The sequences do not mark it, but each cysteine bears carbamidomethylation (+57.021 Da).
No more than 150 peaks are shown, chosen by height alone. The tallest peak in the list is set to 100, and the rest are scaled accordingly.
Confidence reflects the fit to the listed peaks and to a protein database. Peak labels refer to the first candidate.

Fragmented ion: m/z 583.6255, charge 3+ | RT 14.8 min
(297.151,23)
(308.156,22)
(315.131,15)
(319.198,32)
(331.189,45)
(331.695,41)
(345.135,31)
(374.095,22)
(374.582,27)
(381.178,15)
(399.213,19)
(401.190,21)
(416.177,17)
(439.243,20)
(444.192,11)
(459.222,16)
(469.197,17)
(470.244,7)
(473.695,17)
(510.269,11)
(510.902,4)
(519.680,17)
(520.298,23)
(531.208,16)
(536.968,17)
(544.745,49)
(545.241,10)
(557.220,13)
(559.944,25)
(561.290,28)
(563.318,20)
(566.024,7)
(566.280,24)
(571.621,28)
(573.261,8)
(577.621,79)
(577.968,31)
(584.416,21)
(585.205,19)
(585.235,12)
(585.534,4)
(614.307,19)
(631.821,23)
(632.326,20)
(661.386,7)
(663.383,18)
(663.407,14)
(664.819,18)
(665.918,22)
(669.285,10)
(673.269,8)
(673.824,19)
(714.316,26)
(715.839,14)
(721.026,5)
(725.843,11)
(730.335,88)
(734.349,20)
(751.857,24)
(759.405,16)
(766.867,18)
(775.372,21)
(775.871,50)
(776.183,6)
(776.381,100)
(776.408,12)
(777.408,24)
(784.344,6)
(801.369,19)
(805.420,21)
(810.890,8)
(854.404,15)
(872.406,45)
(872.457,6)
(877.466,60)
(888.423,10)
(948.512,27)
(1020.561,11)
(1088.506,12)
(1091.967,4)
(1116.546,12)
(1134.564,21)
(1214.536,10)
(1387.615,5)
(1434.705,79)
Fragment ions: y3 +ATK 319.20, y6 +VKD 661.39, y7 +D 776.41, y8 +T 877.47, y8²⁺ 439.24, y9 +A 948.51, y10²⁺ +A 510.27, y11 +N[Deamidated] 1134.56, y12²⁺ +Q 631.82, y14 +AT 1434.71, y15²⁺ +D 775.37, y16³⁺ +K 559.94, b6²⁺ 308.16, b7 +N[Deamidated] 730.34, b8 +A 801.37, b8²⁺ 401.19, b9 +A 872.41, b11 +TD 1088.51, b11²⁺ 544.75, b14²⁺ +VKD 715.84, y11-H2O 1116.55, y13-NH3²⁺ 673.82, y15-NH3²⁺ 766.87, b3-H2O 297.15, b8-NH3 784.34, b9-H2O 854.40, precursor-H2O³⁺ 577.62, internal-QN[Deamidated]A 315.13, internal-DATQ 416.18, b11²⁺ M+1 545.24, y12²⁺ M+1 632.33
Assignment: AKDATQN[Deamidated]AATDVKDATK
Probability correct: 90%
Not ruled out: AKDATQ[Deamidated]NAATDVKDATK (prob. 10%)
Too few site-determining ions to place the modification firmly.
PTMs: deamidation on N7
Formula: C71H121N21O30
Error: -2.4 ppm
Explained intensity: 45%
Bonds covered: 11 of 16
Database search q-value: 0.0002
Protein: Late embryogenesis abundant protein (SAMN05444388_101126, A0A1M6RQP1)
Location: 64-80
Species: Flavobacterium johnsoniae
Precursor neutral mass: 1747.855 Da
Order not fixed by the main ion series: A4-T5, V12-D14, A15-K17

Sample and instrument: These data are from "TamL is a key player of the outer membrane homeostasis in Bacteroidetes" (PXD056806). The specimen is from Flavobacterium johnsoniae. Recorded for this sample: medium: CYE medium. Proteins were cut into peptides with trypsin. Data were collected on timsTOF Pro.